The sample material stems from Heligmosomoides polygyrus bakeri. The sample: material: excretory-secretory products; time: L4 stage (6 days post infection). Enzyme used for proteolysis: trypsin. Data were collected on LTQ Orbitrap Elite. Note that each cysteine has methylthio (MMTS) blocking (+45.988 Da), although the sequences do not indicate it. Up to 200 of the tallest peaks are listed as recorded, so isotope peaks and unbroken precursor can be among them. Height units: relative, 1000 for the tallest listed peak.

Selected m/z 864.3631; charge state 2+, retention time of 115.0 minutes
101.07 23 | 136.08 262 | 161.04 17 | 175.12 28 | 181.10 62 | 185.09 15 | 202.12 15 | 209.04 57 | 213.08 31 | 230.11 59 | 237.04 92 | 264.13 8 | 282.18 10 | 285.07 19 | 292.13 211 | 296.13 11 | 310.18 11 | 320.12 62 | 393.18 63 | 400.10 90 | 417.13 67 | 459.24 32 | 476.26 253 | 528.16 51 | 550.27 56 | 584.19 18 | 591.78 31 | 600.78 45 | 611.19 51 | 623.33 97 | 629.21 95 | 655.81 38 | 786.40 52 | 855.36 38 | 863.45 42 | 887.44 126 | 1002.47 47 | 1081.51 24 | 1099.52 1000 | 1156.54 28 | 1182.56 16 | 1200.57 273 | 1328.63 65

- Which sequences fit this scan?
  SCYQTPDTYFPGFR 99%

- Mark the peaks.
  y1 +R: 175.12
y4 +PGF: 476.26
y5 +F: 623.33
y6 +Y: 786.40
y7 +T: 887.44
y8 +D: 1002.47
y9 +P: 1099.52
y9++: 550.27
y10 +T: 1200.57
y11 +Q: 1328.63
b2 +SC: 237.04
b3 +Y: 400.10
b4 +Q: 528.16
b5 +T: 629.21
y4-NH3: 459.24
y9-H2O: 1081.51
y10-H2O: 1182.56
y10-H2O++: 591.78
y11-H2O++: 655.81
b5-H2O: 611.19
a2: 209.04
prec-H2O++: 855.36
int QT-CO: 202.12
int QT: 230.11
int YQ-CO: 264.13
int YQ: 292.13
int YQT: 393.18
immonium Q: 101.07
immonium Y: 136.08

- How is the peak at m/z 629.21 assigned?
  At m/z 629.21: b5, corresponding to the first 5 residues (SCYQT), charge 1+.